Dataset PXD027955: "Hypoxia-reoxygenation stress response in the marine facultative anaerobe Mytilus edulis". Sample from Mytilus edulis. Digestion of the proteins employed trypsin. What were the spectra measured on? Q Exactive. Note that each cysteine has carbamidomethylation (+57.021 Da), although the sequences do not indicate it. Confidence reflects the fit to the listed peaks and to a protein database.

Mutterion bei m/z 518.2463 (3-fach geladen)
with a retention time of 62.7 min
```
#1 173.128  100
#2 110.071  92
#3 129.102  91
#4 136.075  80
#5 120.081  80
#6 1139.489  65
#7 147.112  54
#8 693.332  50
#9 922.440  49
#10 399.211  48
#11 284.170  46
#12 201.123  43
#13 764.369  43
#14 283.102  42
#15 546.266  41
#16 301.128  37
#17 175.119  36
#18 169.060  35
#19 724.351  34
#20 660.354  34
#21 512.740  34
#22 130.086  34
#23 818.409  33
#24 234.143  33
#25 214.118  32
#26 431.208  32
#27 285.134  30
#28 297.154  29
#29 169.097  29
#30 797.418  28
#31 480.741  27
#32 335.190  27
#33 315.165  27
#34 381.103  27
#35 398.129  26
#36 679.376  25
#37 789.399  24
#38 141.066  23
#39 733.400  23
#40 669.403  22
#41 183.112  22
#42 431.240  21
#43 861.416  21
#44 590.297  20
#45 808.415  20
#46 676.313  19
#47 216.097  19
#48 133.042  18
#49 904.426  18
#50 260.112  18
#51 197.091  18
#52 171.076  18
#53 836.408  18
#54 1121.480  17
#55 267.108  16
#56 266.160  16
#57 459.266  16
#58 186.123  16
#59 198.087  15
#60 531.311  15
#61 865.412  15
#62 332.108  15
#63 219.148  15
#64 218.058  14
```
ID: VNTVGCGTAFDFHK
How sure: almost certain
Alternative assignments: -
Chemical formula: C68H101N19O21S | Precursor error: +2.0 ppm | Intensity explained: 43% | Bonds covered: 11 of 13 | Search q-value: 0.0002 | Taxon: Mytilus edulis | Neutral mass: 1551.717 Da | Order not fixed by the main ion series: V1-N2, G5-C6
Assigned peaks: y1 (147.112) | y2 (284.170) | y3 (431.240) | y4 (546.266) | y5 (693.332) | y6 (764.369) | y7 (865.412) | y8 (922.440) | y10 (1139.489) | b2 (214.118) | b3 (315.165) | y1-H2O (129.102) | y1-NH3 (130.086) | y2-H2O (266.160) | y5-NH3 (676.313) | y8-H2O (904.426) | y10-H2O (1121.480) | b2-NH3 (197.091) | b3-H2O (297.154) | a2 (186.123) | H immonium (110.071) | F immonium (120.081) | C(cam) immonium (133.042)